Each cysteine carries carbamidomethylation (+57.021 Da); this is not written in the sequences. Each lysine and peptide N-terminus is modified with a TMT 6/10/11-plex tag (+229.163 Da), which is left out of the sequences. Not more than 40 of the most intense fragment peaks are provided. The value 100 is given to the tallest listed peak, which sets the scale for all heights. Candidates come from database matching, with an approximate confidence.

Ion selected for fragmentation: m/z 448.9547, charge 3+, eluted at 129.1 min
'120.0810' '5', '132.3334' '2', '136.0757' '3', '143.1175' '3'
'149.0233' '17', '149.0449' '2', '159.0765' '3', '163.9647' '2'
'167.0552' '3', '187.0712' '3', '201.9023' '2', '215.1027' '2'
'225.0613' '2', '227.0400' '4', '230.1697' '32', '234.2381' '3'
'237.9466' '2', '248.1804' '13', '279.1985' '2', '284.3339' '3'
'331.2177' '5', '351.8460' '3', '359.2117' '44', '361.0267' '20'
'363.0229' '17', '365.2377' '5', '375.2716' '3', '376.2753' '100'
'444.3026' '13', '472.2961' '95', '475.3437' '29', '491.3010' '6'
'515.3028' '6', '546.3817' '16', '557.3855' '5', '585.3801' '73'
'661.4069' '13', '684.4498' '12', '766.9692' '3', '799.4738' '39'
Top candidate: EIIVDAVK, probability 0.99
Formula: C56[13C]8H111N11[15N]2O17
Error: -0.5 ppm
Cleavages seen: 7 of 7
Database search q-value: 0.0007
From protein: Ribonucleoside-diphosphate reductase subunit M2 B (RRM2B, Q7LG56)
Location: 253-260
Taxon: Homo sapiens
Observed mass: 1343.842 Da
Interpreted peaks:
159.0765 int. DA-CO
187.0712 int. DA
215.1027 int. VD
230.1697 intact tag
331.2177 a1
359.2117 b1
376.2753 y1
444.3026 a2
472.2961 b2
475.3437 y2
546.3817 y3
557.3855 a3
585.3801 b3
661.4069 y4
684.4498 b4
799.4738 b5

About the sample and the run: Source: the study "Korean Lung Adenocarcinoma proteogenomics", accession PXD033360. Origin (species): Homo sapiens. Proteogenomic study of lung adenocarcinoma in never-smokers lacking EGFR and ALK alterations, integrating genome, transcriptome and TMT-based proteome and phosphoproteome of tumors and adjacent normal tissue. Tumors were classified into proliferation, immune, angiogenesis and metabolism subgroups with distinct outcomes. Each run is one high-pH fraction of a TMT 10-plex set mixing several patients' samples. Conditions of this sample: material: lung tissue; clinical group: never-smoker lung adenocarcinoma without EGFR or ALK alteration; extract: tryptic peptides, high-pH reversed-phase fraction, global proteome; fraction: 12. Proteolysis: trypsin. The instrument was Q Exactive, and the fragmentation method was HCD.